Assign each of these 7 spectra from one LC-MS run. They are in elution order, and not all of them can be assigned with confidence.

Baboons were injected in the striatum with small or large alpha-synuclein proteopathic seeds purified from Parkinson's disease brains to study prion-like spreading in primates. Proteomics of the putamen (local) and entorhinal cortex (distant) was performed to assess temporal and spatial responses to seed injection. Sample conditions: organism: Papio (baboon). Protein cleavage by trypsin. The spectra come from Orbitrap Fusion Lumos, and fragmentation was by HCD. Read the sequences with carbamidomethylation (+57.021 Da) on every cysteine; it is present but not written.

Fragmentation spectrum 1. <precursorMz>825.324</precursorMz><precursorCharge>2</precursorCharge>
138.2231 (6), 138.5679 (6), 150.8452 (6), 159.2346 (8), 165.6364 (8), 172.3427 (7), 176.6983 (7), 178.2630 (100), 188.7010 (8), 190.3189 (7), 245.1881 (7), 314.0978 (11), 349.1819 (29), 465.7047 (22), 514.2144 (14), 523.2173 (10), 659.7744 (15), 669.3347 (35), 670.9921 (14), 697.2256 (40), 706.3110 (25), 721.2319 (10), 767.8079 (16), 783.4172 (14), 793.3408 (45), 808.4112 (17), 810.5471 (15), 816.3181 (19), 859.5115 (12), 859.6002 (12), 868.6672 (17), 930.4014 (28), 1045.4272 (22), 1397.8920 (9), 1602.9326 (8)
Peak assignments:
- 314.0978: b3-H2O
- 349.1819: y3
- 465.7047: y10 2+
- 514.2144: y11-H2O 2+
- 523.2173: y11 2+
- 659.7744: y13 2+
- 706.3110: y8
- 767.8079: y15 2+
- 793.3408: y9
- 816.3181: precursor-H2O 2+
- 930.4014: y10
- 1045.4272: y11
Best candidate: DSESWDHSGGAGDSSR
How sure: highly likely
Close rivals: none found
Chemical formula: C64H92N22O30 | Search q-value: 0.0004

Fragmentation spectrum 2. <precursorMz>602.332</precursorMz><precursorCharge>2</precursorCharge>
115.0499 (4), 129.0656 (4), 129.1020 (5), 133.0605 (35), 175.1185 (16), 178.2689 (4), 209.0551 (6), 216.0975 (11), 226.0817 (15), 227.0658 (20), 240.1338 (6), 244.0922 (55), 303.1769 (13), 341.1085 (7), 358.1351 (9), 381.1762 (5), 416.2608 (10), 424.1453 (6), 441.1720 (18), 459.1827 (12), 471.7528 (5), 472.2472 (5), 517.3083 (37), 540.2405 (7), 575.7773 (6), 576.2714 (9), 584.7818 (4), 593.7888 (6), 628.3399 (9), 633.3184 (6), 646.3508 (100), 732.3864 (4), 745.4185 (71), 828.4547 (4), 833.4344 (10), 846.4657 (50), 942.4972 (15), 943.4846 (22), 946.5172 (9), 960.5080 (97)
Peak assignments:
- 175.1185: y1
- 240.1338: b2-H2O
- 633.3184: y5
- 732.3864: y6
- 833.4344: y7
- 946.5172: y8
Best candidate: EKLTVLSEER
How sure: highly likely
Close rivals: none found
Chemical formula: C51H90N14O19 | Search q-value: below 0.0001
Apparently also in the isolation window: DQNTVETLQR (2+), giving b2 244.0922, y2 303.1769, b3 358.1351, y3 416.2608, b4 459.1827, y4 517.3083, y5 646.3508, y6 745.4185, y7 846.4657, y8 960.5080

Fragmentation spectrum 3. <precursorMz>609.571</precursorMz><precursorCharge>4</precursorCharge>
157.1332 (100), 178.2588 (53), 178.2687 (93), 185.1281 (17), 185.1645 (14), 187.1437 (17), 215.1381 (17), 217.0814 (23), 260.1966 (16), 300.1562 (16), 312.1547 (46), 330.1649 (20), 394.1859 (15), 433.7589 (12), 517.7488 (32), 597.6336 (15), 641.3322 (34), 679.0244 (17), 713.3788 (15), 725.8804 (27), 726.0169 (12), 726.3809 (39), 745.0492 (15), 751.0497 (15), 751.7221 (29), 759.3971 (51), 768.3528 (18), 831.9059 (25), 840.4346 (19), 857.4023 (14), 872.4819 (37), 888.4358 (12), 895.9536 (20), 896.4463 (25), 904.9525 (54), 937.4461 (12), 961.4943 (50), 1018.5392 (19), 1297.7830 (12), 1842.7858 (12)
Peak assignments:
- 157.1332: a2
- 185.1281: b2
- 187.1437: y3 2+
- 215.1381: int(TL)
- 217.0814: int(DT)
- 260.1966: y2
- 300.1562: b3
- 312.1547: int(LDT-H2O)
- 330.1649: int(LDT)
- 433.7589: y7 2+
- 641.3322: y16 3+
- 679.0244: y17 3+
- 725.8804: y12 2+
- 726.3809: y12 2+ iso1
- 751.0497: y19 3+
- 840.4346: y14 2+
- 895.9536: y15-H2O 2+
- 896.4463: y15-NH3 2+
- 904.9525: y15 2+
- 961.4943: y16 2+
Best candidate: ALDTLLEQTPKEDDEHQVIIK
How sure: almost certain
Close rivals: none found
Chemical formula: C106H175N27O38 | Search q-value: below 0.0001

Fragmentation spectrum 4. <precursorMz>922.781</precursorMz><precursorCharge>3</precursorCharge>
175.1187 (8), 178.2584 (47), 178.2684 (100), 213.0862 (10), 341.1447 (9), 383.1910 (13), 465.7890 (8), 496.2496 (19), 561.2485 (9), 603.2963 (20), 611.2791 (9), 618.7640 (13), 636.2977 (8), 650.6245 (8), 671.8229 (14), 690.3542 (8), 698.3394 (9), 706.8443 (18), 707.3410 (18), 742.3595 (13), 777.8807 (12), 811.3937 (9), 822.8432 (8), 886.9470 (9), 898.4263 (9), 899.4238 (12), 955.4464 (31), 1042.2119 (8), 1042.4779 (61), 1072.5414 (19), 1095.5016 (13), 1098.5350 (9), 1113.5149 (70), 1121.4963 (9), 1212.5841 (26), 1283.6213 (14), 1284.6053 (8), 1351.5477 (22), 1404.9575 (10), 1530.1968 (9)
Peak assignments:
- 175.1187: y1
- 213.0862: int(PD)
- 341.1447: int(PDGA)
- 496.2496: y4
- 611.2791: y5
- 690.3542: int(PQHVVE)
- 706.8443: b14 2+
- 707.3410: y6-NH3
- 742.3595: b15 2+
- 777.8807: b16 2+
- 811.3937: y7
- 898.4263: y8
- 955.4464: y9
- 1042.4779: y10
- 1072.5414: b10
- 1095.5016: y11-H2O
- 1113.5149: y11
- 1212.5841: y12
- 1283.6213: y13
Best candidate: GPVPQHVVEEPDGAAAVASGSSLDSFSR
How sure: highly likely
Close rivals: none found
Chemical formula: C118H184N34O43 | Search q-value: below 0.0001

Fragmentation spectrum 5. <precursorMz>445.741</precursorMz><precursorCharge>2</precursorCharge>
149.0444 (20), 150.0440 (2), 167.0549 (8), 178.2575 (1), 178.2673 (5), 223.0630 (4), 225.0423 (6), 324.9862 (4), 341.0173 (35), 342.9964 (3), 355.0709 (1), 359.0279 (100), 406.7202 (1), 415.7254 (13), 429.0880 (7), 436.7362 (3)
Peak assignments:
- 436.7362: precursor-H2O 2+
Best candidate: AGEILTMR
How sure: about even
Close rivals: none found

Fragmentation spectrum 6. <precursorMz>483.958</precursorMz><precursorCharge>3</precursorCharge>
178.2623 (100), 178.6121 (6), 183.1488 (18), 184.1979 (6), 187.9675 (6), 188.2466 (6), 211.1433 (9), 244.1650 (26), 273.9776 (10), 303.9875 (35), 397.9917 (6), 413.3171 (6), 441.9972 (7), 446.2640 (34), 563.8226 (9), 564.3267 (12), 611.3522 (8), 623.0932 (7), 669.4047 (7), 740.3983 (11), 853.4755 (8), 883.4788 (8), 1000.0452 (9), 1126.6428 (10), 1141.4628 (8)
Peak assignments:
- 183.1488: a2
- 211.1433: b2
- 244.1650: y2
- 446.2640: y11 3+
- 563.8226: y9 2+
- 1126.6428: y9
Best candidate: LPLYGLHLWLPK
How sure: highly likely
Close rivals: none found
Chemical formula: C74H112N16O14 | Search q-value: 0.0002

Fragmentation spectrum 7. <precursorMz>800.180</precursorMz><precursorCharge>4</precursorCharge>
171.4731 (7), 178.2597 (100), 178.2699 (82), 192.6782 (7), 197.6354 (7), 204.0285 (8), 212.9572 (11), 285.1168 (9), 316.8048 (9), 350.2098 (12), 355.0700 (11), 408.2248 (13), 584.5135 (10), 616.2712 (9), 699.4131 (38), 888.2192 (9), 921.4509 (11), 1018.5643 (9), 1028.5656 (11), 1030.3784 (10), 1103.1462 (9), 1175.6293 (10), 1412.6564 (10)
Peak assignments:
- 350.2098: y6 2+
- 408.2248: b5
- 699.4131: y6
- 1028.5656: y9
- 1175.6293: y10
Best candidate: AAPAPAAVVPPTGPGM(ox)APVPTGVFTDIPISNIR
How sure: about even
Close rivals: none found